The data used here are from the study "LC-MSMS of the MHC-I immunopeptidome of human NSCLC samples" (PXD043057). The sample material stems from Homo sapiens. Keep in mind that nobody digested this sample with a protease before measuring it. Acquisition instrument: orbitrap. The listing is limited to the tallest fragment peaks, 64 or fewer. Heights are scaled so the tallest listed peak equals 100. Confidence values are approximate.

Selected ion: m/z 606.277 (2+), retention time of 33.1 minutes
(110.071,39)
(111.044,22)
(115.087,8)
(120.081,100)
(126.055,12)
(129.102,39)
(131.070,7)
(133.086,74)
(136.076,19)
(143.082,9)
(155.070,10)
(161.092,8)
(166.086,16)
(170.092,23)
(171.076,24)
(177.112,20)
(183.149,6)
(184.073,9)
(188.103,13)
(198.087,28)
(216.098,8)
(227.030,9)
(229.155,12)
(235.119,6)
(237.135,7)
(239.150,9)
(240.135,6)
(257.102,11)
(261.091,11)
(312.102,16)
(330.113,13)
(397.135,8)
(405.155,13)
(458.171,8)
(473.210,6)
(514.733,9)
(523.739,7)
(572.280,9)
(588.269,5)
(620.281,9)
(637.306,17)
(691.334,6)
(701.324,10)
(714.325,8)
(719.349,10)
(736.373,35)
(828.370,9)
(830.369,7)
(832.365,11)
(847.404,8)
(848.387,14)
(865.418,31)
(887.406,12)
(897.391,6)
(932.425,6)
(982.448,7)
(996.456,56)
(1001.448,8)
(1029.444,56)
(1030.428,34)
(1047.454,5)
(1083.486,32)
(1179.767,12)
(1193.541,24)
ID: QSMEVRNSNF
Conf.: secure, 99%
Chemical formula: C49H78N16O18S | Calculated mass: 1210.5401 Da | Intensity explained: 46% | Cleavages seen: 7 of 9 | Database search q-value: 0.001 | Measured neutral mass: 1210.539 Da
Fragment ions: y1 = 166.086, y5 = 637.306, y6 = 736.373, y7 = 865.418, y8 = 996.456, y9 = 1083.486, b2 = 216.098, b8 = 932.425, b9^2+ = 523.739, y5-NH3 = 620.281, y6-NH3 = 719.349, y7-H2O = 847.404, y7-NH3 = 848.387, b2-H2O = 198.087, b3-NH3 = 330.113, b4-H2O = 458.171, b6-NH3 = 714.325, b7-NH3 = 828.370, b9-NH3 = 1029.444, b9-H2O^2+ = 514.733, a2 = 188.103, ME internal = 261.091, immonium F = 120.081